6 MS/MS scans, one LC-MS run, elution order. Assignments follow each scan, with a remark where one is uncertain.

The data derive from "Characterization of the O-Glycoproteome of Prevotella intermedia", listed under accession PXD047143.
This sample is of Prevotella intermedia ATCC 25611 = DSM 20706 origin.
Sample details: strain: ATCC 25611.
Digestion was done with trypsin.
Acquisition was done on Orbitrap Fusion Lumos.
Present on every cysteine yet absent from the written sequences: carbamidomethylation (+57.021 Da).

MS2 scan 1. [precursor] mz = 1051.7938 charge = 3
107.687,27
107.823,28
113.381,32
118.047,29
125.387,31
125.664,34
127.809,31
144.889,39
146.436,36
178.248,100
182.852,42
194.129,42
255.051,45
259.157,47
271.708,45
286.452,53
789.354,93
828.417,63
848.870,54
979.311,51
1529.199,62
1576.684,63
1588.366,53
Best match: not identified

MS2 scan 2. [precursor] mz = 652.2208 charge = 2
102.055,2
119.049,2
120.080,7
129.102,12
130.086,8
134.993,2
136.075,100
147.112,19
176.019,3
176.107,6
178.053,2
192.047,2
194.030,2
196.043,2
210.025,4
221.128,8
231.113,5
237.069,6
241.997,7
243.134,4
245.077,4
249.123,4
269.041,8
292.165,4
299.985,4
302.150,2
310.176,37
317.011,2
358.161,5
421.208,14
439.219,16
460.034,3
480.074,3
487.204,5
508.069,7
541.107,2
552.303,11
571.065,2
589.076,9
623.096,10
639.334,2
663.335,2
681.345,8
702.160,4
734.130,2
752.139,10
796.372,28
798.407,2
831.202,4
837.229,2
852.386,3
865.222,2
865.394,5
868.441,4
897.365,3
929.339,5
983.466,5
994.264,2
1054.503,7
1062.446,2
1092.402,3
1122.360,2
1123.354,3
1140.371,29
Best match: no peptide assigned
Some peaks fit a peptide that may have been co-isolated: FTADASASIYEK [z=2] - y1 147.112, b2 249.123, y3 439.219, y4 552.303, y5 639.334, y8 868.441, y9 983.466, y10 1054.503

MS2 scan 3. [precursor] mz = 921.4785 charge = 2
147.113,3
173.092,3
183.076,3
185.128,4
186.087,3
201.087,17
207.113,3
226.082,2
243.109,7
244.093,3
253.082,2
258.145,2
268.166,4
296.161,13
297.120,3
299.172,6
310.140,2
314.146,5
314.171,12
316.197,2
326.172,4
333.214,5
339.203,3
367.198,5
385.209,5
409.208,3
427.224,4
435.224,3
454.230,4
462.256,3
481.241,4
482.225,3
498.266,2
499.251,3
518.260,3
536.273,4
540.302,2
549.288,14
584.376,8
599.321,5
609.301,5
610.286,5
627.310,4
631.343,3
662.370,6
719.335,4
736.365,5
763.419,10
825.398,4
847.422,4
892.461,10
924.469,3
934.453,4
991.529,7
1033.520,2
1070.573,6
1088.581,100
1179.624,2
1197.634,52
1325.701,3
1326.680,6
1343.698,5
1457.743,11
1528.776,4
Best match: unknown

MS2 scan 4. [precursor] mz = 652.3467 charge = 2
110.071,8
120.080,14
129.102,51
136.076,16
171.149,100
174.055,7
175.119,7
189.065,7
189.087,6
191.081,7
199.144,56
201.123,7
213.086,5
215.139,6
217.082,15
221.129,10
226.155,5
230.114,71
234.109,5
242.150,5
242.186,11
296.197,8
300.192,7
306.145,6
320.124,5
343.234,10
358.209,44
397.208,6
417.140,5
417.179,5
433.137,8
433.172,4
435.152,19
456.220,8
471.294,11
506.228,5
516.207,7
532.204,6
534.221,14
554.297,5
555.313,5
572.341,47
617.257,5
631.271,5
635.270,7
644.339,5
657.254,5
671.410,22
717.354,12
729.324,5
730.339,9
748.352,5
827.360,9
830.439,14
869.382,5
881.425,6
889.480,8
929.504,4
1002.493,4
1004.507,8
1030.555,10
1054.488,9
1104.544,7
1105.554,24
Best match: unassigned

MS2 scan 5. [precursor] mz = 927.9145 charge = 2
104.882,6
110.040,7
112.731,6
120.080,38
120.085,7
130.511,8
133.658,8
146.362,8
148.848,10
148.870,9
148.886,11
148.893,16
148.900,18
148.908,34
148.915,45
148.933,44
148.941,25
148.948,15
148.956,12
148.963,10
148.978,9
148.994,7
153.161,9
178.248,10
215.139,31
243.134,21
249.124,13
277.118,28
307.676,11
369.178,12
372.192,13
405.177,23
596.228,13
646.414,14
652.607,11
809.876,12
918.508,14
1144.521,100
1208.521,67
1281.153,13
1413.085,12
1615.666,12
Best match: EIFEQPECLINCM(ox)R, 0.60
Marked peaks:
  596.228 y4
  1208.521 y9
  243.134 b2
  1144.521 y9-CH4SO
  372.192 b3-H2O
  215.139 a2
  405.177 internal-FEQ
  120.080 imm. F

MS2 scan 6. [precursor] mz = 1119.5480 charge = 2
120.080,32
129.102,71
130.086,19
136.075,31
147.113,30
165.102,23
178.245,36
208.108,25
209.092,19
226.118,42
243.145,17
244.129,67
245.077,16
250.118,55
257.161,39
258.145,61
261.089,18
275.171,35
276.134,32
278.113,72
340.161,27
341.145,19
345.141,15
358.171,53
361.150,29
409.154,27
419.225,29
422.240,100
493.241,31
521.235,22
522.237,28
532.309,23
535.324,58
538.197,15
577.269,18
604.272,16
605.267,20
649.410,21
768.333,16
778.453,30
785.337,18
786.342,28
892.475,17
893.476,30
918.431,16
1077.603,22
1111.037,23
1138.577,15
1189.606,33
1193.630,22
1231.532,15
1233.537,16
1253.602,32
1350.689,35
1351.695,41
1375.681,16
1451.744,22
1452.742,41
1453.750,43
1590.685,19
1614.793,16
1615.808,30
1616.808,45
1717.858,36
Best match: unidentified
Some peaks fit a peptide that may have been co-isolated: DKNYTYTGTDAIDEIIFQK [z=2] - y1 147.113, b2 244.129, y2 275.171, b3 358.171, y3 422.240, b4 521.235, y4 535.324, y7 892.475